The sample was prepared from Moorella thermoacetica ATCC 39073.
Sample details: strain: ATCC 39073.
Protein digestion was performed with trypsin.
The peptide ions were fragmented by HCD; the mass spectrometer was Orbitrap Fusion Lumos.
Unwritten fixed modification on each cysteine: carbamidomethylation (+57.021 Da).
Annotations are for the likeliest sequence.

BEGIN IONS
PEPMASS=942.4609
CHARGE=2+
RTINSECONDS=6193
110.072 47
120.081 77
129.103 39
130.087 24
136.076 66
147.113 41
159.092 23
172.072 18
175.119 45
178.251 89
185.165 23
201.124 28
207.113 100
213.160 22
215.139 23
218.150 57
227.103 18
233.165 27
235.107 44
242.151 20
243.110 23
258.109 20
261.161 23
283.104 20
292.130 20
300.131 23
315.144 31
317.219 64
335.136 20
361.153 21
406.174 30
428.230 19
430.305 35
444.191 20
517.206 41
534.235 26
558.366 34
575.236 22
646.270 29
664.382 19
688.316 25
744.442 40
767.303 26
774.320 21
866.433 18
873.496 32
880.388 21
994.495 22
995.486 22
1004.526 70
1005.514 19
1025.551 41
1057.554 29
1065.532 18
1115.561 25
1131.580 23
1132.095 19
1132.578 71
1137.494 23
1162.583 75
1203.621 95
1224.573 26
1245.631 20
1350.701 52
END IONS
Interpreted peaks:
147.113 y1
218.150 y2
317.219 y3
430.305 y4
558.366 y5
744.442 y6
873.496 y7
1004.526 y8
1132.578 y9
1203.621 y10
1350.701 y11
235.107 b2
292.130 b3
406.174 b4
534.235 b5
880.388 b8
129.103 y1-18
130.087 y1-17
201.124 y2-17
1115.561 y9-17
517.206 b5-17
207.113 a2
172.072 internal-GN
185.165 internal-IV-28
213.160 internal-IV
242.151 internal-QI
243.110 internal-NQ
300.131 internal-GNQ
315.144 internal-WQ
428.230 internal-WQI
444.191 internal-EWQ
120.081 immonium F
159.092 immonium W
Proposed sequence: SFGNQFAQMEWQIVAK, very strong
Modified residues: none | Formula: C86H126N22O24S | Error: +1.9 ppm | Backbone bonds with an ion: 14 of 15 | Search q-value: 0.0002 | Organism: Moorella thermoacetica | Observed mass: 1882.907 Da